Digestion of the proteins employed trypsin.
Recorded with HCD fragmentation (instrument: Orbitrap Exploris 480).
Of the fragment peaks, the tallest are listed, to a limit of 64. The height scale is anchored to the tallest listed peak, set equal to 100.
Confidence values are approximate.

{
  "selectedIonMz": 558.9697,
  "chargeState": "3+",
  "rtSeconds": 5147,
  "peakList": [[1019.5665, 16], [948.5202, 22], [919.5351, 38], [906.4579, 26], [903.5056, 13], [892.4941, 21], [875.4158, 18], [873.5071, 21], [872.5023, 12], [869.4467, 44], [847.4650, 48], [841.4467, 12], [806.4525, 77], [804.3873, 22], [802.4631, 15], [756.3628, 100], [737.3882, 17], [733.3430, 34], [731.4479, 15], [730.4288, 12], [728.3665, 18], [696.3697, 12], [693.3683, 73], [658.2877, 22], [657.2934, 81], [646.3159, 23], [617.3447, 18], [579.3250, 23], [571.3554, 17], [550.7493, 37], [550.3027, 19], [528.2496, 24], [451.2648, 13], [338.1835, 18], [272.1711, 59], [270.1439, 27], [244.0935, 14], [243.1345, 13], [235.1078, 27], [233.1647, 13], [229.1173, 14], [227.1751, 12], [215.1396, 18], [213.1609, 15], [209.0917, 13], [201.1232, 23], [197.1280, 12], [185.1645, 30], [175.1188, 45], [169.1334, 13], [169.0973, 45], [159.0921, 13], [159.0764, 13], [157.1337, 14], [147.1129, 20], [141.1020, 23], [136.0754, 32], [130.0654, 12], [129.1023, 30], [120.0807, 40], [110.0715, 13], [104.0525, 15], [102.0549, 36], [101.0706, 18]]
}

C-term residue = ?
That is arginine (R).

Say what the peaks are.
y1 +R (175.12); y2 +Y (338.18); y3 +L (451.26); y4 +Q (579.33); y5 +N (693.37); y6 +L (806.45); y7 +I (919.54); b5 (528.25); b6 +E (657.29); b7 +V (756.36); b8 +I (869.45); a7 (728.37); a8 (841.45); imm(Q) (101.07); imm(E) (102.05); imm(Y) (136.08)

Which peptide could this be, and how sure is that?
RDANAEVILNQLYR (confidence 0.99)